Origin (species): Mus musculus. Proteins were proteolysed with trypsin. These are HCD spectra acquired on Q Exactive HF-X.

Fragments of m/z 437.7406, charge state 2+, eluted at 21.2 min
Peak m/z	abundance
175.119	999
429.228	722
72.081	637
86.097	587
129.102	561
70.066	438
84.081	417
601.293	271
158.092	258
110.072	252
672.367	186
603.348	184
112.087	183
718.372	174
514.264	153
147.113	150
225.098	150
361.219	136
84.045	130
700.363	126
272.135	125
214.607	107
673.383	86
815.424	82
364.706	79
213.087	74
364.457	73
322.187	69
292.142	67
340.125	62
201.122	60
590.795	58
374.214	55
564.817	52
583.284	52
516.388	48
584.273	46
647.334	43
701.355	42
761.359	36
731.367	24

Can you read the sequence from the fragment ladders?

Since the precursor at m/z 437.7406 has charge 2+, its neutral mass is 873.467 Da.

y series from the C-terminal end, starting value H2O + H+ (19.018):
y1 175.119: +156.101 = R
y3 361.219: +186.100 = a gap consistent with S + V
y5 603.348: +242.129 = a gap consistent with E + L/I, or K + N
y6 718.372: +115.024 = D
From: last y ion; to: whole peptide (MH+); difference: 156.10 = R

Starting from a proton (1.007), the b series reads from the N-terminus:
b2 272.135: +271.128 = a gap consistent with D + R
b4 514.264: +242.129 = a gap consistent with E + L/I, or K + N
b5 601.293: +87.029 = S
b6 700.363: +99.070 = V
Delta mass, final b ion to full peptide (MH+ minus water): 156.10 = R

These singly charged ions give only part of the sequence: RD<242.129>SVR.

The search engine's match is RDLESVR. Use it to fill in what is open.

The gap of 242.129 is LE, calculated 242.127.
Peptide mass: 873.467 Da (calculated).

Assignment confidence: 98%
Peak assignments: [(72.081, "V immonium"), (84.045, "E-H2O immonium"), (86.097, "L/I immonium"), (112.087, "R-NH3 immonium"), (158.092, "y1-NH3"), (175.119, "y1"), (272.135, "b2"), (292.142, "b5-H2O^2"), (361.219, "y3"), (429.228, "precursor-NH3^2"), (514.264, "b4"), (583.284, "b5-H2O"), (584.273, "b5-NH3"), (601.293, "b5"), (603.348, "y5"), (672.367, "a6"), (700.363, "b6"), (718.372, "y6")]